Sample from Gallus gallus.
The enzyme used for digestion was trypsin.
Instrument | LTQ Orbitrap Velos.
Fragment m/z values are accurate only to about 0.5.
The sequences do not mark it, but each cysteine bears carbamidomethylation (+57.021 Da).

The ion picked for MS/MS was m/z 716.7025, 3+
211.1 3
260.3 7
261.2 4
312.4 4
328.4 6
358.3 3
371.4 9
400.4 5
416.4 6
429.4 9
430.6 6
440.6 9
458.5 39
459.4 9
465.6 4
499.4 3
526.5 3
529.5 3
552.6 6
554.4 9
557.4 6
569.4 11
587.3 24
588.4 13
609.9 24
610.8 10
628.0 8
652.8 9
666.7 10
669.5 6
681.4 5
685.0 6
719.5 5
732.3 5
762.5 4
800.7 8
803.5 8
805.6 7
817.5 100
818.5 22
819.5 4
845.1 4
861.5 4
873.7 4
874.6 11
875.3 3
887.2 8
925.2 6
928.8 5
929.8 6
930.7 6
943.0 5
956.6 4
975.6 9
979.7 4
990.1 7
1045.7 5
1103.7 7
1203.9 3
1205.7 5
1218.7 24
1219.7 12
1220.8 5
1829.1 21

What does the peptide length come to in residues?
19 amino acid residues.

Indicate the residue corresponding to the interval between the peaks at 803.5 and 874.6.
A gap of 71.1 fits alanine (A), residue mass 71.0.

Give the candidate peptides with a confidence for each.
1. AVEEQM(ox)VATKDIVMEPTIK (very high)

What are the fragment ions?
260.3 = y2, 458.5 = y4, 817.5 = y7, 930.7 = y8, 1045.7 = y9, 587.3 = y10^2, 925.2 = y16^2, 429.4 = b4, 557.4 = b5, 803.5 = b7, 874.6 = b8, 975.6 = b9, 1103.7 = b10, 552.6 = b10^2, 1218.7 = b11, 609.9 = b11^2, 666.7 = b12^2, 569.4 = y5-18, 529.5 = a5, 459.4 = y4 isotope, 818.5 = y7 isotope, 1219.7 = b11 isotope

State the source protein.
RNA cytidine acetyltransferase (NAT10, A0A8V1A820), residues 912 to 930.

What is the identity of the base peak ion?
m/z 817.5 = y7; the last 7 residues (VMEPTIK), charge 1+.

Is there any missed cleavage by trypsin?
Yes; the enzyme missed 1, after K10.